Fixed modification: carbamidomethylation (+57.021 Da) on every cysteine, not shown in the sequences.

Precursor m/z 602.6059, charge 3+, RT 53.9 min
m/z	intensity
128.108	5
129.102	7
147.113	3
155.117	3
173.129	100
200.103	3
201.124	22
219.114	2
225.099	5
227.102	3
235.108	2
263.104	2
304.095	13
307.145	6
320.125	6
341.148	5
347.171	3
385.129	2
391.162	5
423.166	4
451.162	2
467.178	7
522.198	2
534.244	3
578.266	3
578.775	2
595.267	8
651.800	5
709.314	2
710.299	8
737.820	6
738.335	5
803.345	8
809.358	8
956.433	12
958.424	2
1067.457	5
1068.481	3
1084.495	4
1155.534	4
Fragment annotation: y1 +K 147.113 | y2 +C 307.145 | y3 +C 467.178 | y4 +K 595.267 | y5 +D 710.299 | y6 +V 809.358 | y7 +F 956.433 | y8 +Q 1084.495 | y9 +A 1155.534 | y9^2 578.266 | y10^2 +F 651.800 | y11^2 +D 709.314 | y12^2 +G 737.820 | y13^2 +M 803.345 | b2 +TV 201.124 | y1-H2O 129.102 | y8-NH3 1067.457 | y8-NH3^2 534.244 | a2 173.129 | AQ internal 200.103 | FA internal 219.114 | DF-CO internal 235.108 | DF internal 263.104 | MGD internal 304.095 | GDF internal 320.125 | FAQ internal 347.171 | GDFA internal 391.162 | MGDF internal 451.162
Suggested sequence: TVMGDFAQFVDKCCK [high]
Formula: C77H120N20O24S3; Theoretical neutral mass: 1804.7946 Da; Precursor error: +0.7 ppm; From protein: Albumin (Alb, P02770); Location: 570-584; Precursor neutral mass: 1804.796 Da

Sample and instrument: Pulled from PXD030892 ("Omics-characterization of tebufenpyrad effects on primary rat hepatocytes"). The sample under study is from Rattus norvegicus. The sample: treatment: vehicle (DMSO); dose: 0 µM (1% DMSO); time: 24 h. Digestion of the proteins employed trypsin. The spectra were recorded on Q Exactive.